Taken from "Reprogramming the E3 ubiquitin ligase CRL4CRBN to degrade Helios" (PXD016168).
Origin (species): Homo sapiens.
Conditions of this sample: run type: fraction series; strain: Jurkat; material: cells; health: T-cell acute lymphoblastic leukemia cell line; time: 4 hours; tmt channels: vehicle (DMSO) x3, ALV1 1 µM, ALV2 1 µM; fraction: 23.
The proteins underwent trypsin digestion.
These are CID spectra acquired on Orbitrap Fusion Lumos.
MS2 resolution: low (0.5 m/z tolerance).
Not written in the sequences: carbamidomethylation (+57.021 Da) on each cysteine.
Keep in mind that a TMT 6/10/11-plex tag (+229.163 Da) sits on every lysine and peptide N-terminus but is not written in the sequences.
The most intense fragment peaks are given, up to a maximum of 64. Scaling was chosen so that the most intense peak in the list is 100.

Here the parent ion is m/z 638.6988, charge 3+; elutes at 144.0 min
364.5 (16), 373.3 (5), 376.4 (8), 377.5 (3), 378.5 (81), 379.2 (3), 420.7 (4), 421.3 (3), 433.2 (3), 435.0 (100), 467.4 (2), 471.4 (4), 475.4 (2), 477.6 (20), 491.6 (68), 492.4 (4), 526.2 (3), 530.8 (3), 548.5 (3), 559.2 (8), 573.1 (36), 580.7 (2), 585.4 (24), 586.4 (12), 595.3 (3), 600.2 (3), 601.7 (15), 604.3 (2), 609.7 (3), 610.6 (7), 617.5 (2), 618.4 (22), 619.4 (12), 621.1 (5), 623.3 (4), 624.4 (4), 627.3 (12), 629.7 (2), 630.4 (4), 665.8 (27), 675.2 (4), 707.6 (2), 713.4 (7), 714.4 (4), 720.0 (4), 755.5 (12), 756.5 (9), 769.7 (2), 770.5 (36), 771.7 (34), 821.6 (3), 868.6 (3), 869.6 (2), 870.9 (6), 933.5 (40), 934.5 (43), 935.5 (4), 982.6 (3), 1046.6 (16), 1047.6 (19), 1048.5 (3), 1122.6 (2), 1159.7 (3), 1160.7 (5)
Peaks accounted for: [(373.3, "y3+"), (378.5, "b4++"), (435.0, "b5++"), (467.4, "y8++"), (471.4, "b2+"), (491.6, "b6++"), (573.1, "b7++"), (585.4, "y5+"), (586.4, "y5+ iso1"), (601.7, "b8++"), (618.4, "b3+"), (665.8, "b9++"), (713.4, "y6+"), (755.5, "b4+"), (770.5, "y7+"), (868.6, "b5+"), (933.5, "y8+"), (1046.6, "y9+"), (1159.7, "y10+")]
Proposed sequence: QLFHLIYGQPDVVR
Confidence: 99%
Modifications: only the fixed ones
Formula: C87[13C]4H141N22[15N]O22
Calculated monoisotopic mass: 1913.0726 Da
Error: +1.0 ppm
Bonds covered: 9 of 13
From protein: Neurobeachin-like protein 2 (NBEAL2, Q6ZNJ1)
Position in protein: 1263-1276
Organism: Homo sapiens
Neutral mass: 1913.075 Da
Order not fixed by the main ion series: Q1-L2, P10-D11, V12-R14